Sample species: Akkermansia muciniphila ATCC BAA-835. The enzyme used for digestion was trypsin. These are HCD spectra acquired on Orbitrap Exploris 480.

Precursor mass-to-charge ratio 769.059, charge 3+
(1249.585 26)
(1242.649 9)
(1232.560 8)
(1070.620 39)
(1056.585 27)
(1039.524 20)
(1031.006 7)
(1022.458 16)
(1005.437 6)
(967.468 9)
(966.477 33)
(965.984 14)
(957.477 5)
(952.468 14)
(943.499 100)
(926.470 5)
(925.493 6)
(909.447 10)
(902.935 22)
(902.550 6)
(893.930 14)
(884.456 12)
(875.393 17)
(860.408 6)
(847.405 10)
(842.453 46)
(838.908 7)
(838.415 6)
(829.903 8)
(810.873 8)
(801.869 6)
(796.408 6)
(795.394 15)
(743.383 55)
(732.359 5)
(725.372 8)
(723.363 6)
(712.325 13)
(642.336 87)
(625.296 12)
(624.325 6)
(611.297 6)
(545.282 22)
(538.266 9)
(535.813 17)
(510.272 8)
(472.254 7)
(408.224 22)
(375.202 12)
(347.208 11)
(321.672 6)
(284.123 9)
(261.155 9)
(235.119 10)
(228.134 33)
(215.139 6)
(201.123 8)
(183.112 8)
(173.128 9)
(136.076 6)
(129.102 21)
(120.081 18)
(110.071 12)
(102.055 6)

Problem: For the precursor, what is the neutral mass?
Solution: M = (m/z − 1.00728) × 3 = 2304.155 Da.

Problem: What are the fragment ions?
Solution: [(261.155, "y3"), (408.224, "y4"), (545.282, "y5"), (642.336, "y6"), (321.672, "y6++"), (743.383, "y7"), (842.453, "y8"), (943.499, "y9"), (472.254, "y9++"), (1056.585, "y10"), (1242.649, "y12"), (884.456, "y17++"), (965.984, "y18++"), (1039.524, "y19++"), (228.134, "b3"), (375.202, "b4"), (538.266, "b5"), (909.447, "b8"), (966.477, "b9"), (1249.585, "b12"), (625.296, "b12++"), (732.359, "b14++"), (129.102, "y1-H2O"), (725.372, "y7-H2O"), (925.493, "y9-H2O"), (926.470, "y9-NH3"), (957.477, "y18-NH3++"), (1031.006, "y19-NH3++"), (1232.560, "b12-NH3"), (723.363, "b14-H2O++"), (347.208, "a4"), (510.272, "a5"), (173.128, "int. TV-CO"), (183.112, "int. TV-H2O"), (201.123, "int. TV"), (215.139, "int. IT"), (235.119, "int. PH"), (284.123, "int. PGE"), (102.055, "immonium E"), (110.071, "immonium H"), (120.081, "immonium F"), (136.076, "immonium Y")]

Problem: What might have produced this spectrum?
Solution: AGVFYKENGPGEITVTPHFGGK - 99%